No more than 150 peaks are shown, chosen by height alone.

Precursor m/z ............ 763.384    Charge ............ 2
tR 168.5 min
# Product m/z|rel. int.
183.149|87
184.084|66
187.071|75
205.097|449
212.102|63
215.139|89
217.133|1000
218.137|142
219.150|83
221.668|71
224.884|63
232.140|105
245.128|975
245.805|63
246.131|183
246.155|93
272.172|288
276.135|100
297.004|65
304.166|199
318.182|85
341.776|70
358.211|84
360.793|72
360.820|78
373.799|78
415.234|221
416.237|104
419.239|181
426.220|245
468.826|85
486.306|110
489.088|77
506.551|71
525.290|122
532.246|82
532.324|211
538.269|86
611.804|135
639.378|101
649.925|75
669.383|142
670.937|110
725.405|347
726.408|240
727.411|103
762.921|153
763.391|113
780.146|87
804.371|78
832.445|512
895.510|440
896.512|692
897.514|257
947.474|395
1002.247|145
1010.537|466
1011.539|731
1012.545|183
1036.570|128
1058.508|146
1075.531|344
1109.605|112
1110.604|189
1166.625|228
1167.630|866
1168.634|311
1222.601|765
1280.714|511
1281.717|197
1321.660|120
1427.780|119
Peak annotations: y9 (1222.601) | y6 (832.445) | b2 (205.097) | y7 (947.474) | y8 (1075.531) | y2 (272.172) | y4 (532.324) | b3 (304.166) | y3 (419.239) | y8-17 (1058.508) | y5 (669.383) | y9^2+ (611.804) | y10 (1321.660) | y8^2+ (538.269) | LFP internal (358.211)
Candidates:
#1 GFVFQDYHLFPR (high, 99%)
Theoretical neutral mass: 1524.7514 Da; Matched intensity: 26%; Bond coverage: 9 of 11; Species: Chlorobaculum tepidum; Neutral mass: 1524.753 Da; Cleavage: one end was not made by the enzyme; Order not shown by the fragments: G1-F2, P11-R12

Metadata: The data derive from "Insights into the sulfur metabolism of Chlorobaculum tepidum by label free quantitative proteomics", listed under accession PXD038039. The sample originates from Chlorobaculum tepidum TLS. The sample: material: whole cell lysate; time: 40 hours post incubation. Proteolytic enzyme: trypsin. Fragmentation: HCD.